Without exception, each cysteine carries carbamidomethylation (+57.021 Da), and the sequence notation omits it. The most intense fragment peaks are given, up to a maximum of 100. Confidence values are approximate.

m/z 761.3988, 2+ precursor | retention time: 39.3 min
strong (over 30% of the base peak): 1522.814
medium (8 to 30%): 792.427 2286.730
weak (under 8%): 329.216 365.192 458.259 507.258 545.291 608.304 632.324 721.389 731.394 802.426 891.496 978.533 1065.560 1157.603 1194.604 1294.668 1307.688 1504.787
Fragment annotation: 632.324: y_5, 1157.603: y_10, 1294.668: y_11 +H, 365.192: b_3 +INH
Putative peptide: INHPSEVLELDQK [very likely, 90%]
Calculated monoisotopic mass: 1520.7835 Da
Precursor error: -0.3 ppm
Matched intensity: 6%
Cleavages seen: 3 of 12
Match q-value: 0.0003
Measured neutral mass: 1520.783 Da
Order not fixed by the main ion series: I1-N2, P4-L8, E9-K13
Likely co-fragmented peptide: SKLESSVAITTMGAK (2+, m/z 761.91): 329.216: b_3, 458.259: b_4, 507.258: y_5, 545.291: b_5, 608.304: y_6, 721.389: y_7, 731.394: b_7, 792.427: y_8, 802.426: b_8, 891.496: y_9, 978.533: y_10, 1065.560: y_11, 1194.604: y_12, 1307.688: y_13

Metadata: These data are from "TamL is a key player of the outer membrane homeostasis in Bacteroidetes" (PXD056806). The sample is from Flavobacterium johnsoniae. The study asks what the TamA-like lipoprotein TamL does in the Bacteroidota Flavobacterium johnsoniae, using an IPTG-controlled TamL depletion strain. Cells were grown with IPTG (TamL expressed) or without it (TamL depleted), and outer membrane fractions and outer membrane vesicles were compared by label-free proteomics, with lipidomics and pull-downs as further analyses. Conditions of this sample: medium: CYE medium. Digested with trypsin. Note that the instrument was timsTOF Pro.